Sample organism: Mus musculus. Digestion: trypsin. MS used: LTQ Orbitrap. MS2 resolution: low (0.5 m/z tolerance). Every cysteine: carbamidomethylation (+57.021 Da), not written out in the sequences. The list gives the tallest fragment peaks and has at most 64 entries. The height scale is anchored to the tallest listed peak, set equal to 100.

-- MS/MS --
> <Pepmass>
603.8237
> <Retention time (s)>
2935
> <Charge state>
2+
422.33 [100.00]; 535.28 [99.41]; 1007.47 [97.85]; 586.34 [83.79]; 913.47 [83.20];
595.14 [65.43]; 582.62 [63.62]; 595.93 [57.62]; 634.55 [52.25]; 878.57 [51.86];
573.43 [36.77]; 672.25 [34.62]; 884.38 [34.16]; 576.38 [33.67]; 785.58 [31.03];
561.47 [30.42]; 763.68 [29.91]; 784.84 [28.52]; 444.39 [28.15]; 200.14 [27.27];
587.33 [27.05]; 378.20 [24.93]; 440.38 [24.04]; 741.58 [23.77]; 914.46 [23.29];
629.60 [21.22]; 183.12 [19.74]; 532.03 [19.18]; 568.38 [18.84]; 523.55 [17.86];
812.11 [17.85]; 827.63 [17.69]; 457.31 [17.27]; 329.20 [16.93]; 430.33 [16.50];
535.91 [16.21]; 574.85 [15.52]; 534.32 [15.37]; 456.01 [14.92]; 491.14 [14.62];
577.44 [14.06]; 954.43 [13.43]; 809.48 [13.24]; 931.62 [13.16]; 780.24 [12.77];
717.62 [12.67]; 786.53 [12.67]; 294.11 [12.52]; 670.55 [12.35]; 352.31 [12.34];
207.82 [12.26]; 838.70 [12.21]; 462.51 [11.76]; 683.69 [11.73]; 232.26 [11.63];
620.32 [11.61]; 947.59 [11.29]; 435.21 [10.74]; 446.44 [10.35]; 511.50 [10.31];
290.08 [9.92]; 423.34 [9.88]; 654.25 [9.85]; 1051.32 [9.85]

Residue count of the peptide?
Peptide length = 10 residues.

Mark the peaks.
b2-NH3+	183.12
b2+	200.14
y2+	294.11
b3+	329.20
y3+	422.33
y3+ isotope	423.34
b4+	444.39
y4+	535.28
y9++	568.38
b5+	573.43
precursor-H2O++	595.14
y5+	634.55
b6-H2O+	654.25
b6+	672.25
y6+	763.68
b7+	785.58
b7+ isotope	786.53
y7+	878.57
b8+	913.47
b8+ isotope	914.46
y8+	1007.47

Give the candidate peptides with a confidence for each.
AQEDEVLQLR[Label:13C(6)]
Match confidence: 99%
Could also be: -

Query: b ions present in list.
b2, b3, b4, b5, b6, b7 and b8.

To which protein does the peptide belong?
Periplakin (Ppl, Q9R269), residues 1003 to 1012.

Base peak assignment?
m/z 422.33 is due to y3+, that is, the last 3 residues (QLR), charge 1+.